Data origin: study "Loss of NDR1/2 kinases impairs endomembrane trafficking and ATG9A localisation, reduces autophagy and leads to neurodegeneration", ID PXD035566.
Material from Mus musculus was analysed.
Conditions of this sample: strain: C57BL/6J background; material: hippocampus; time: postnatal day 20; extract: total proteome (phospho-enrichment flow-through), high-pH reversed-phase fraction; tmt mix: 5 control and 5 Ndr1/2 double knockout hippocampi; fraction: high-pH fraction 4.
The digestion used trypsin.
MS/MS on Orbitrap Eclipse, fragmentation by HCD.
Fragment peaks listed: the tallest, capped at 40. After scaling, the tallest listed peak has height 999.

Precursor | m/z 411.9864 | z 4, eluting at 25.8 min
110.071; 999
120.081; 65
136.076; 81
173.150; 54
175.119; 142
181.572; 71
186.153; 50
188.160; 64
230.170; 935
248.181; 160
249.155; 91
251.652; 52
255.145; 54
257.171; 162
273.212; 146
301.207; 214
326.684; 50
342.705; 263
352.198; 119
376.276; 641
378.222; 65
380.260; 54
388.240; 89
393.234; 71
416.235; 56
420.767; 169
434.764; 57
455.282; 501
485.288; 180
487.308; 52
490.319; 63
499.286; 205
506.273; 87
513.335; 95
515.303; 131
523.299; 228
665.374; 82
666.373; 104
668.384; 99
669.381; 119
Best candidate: [TMT6plex]-TRM[Oxidation]QGLEAHK[TMT6plex], tentative, 60%
Precursor neutral mass: 1643.916 Da
Fragment assignments:
110.071; 999 [Imm-H]
120.081; 65 [n/a]
136.076; 81 [n/a]
173.150; 54 [n/a]
175.119; 142 [n/a]
181.572; 71 [n/a]
186.153; 50 [n/a]
188.160; 64 [n/a]
230.170; 935 [tag ion]
248.181; 160 [n/a]
249.155; 91 [n/a]
251.652; 52 [n/a]
255.145; 54 [n/a]
257.171; 162 [y2++]
273.212; 146 [n/a]
301.207; 214 [n/a]
326.684; 50 [n/a]
342.705; 263 [n/a]
352.198; 119 [n/a]
376.276; 641 [y1]
378.222; 65 [n/a]
380.260; 54 [n/a]
388.240; 89 [n/a]
393.234; 71 [n/a]
416.235; 56 [n/a]
420.767; 169 [n/a]
434.764; 57 [n/a]
455.282; 501 [n/a]
485.288; 180 [n/a]
487.308; 52 [n/a]
490.319; 63 [n/a]
499.286; 205 [n/a]
506.273; 87 [n/a]
513.335; 95 [y2]
515.303; 131 [n/a]
523.299; 228 [n/a]
665.374; 82 [n/a]
666.373; 104 [n/a]
668.384; 99 [n/a]
669.381; 119 [n/a]